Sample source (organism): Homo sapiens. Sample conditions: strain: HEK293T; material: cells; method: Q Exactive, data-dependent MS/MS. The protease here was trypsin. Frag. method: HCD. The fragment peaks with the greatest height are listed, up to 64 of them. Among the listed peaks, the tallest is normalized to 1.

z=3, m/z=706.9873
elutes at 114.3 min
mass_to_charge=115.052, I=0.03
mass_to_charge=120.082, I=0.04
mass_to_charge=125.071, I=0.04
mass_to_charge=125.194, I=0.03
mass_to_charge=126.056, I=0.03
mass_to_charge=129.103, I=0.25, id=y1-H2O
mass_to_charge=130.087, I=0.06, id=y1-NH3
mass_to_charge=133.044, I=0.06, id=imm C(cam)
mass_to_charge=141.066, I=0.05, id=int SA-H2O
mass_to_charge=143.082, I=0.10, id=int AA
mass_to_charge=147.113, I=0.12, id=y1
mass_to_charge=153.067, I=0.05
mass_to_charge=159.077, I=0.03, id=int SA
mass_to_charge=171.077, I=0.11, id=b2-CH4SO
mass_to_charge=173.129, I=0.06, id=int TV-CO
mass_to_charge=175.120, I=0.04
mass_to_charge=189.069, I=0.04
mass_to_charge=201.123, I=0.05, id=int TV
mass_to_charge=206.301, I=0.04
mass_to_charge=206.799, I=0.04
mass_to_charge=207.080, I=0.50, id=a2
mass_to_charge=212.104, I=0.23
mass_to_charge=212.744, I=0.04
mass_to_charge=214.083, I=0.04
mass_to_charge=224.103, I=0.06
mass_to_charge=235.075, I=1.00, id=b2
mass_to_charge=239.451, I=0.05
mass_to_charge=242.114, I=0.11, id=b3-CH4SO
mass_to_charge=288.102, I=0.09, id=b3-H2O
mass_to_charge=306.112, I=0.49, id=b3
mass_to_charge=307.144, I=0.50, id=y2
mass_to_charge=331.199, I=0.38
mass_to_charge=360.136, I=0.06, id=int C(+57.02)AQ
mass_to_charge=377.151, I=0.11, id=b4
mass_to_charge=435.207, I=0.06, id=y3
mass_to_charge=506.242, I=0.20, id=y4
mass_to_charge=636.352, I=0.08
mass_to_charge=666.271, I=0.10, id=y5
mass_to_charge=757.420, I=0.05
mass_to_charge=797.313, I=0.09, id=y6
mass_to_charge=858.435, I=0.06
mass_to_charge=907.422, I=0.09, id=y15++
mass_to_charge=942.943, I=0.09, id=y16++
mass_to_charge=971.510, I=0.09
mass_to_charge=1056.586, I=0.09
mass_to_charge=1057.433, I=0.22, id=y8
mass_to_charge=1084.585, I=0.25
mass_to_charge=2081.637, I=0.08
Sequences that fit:
1. M(+15.99)SAATVLSREPYMC(+57.02)AQC(+57.02)K: 0.99
Mods: oxidation on M1, carbamidomethylation on C14 and carbamidomethylation on C17
Elemental formula: C86H143N25O29S4
Precursor mass error: +1.6 ppm
Bond coverage: 10 of 17
Protein: Transcriptional repressor p66-alpha (GATAD2A, Q86YP4)
Neutral mass: 2117.940 Da
Order not fixed by the main ion series: M1-S2, T5-E10, P11-Y12